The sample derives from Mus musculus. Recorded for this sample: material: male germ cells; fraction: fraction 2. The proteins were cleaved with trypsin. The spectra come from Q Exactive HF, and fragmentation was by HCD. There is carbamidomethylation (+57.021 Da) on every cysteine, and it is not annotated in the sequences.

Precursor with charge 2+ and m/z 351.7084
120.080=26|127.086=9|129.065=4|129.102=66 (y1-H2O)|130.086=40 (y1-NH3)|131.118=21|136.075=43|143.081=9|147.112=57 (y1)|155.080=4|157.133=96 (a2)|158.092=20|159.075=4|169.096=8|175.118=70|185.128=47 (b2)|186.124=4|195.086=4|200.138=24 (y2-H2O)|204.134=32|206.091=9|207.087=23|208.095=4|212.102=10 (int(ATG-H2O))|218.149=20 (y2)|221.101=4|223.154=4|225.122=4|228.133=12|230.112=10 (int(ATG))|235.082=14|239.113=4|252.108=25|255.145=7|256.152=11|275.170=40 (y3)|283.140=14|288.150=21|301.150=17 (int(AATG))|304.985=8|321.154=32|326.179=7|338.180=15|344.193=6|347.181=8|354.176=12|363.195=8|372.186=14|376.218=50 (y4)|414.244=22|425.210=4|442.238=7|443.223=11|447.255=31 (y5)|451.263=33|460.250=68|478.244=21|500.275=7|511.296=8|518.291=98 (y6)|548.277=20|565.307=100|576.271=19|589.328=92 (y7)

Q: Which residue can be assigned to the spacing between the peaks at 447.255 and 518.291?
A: Taking the difference yields 71.036, in agreement with alanine (A), residue mass 71.037.

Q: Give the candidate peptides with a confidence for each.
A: {"LAAATGAK": "99%"}

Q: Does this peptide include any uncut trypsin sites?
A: No missed sites.